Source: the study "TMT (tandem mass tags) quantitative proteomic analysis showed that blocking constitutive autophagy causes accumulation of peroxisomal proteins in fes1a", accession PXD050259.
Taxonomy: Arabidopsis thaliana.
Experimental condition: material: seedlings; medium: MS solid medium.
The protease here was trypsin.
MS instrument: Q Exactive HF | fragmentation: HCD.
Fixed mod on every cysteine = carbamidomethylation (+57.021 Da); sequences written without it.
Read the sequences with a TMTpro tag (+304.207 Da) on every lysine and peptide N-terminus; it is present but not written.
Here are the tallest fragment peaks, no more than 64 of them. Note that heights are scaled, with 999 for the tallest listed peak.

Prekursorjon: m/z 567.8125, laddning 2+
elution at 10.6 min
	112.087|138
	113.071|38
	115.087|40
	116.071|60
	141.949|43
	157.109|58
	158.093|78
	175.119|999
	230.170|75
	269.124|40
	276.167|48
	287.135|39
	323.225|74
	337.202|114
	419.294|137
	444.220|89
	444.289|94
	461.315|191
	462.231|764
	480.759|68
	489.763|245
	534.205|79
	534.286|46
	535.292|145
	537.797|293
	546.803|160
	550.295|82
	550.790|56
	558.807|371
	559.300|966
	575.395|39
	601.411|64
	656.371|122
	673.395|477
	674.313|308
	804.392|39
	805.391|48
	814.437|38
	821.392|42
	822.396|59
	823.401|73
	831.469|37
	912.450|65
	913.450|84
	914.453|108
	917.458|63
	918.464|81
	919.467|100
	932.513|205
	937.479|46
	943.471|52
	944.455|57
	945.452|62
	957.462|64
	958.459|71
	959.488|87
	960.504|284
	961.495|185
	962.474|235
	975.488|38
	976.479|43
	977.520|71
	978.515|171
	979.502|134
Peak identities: 112.087 is immonium R-NH3, 157.109 is y1-H2O, 158.093 is y1-NH3, 175.119 is y1, 287.135 is y2-NH3, 444.220 is y4-H2O, 461.315 is b1, 462.231 is y4, 480.759 is b6^2+, 558.807 is precursor-H2O^2+, 559.300 is precursor-NH3^2+, 656.371 is b3-NH3, 673.395 is b3, 674.313 is y6, 814.437 is b5-NH3, 831.469 is b5, 932.513 is a6, 943.471 is b6-NH3, 960.504 is b6
Suggested sequence: RPDSAER (confidence 0.80)
Neutral mass: 1133.610 Da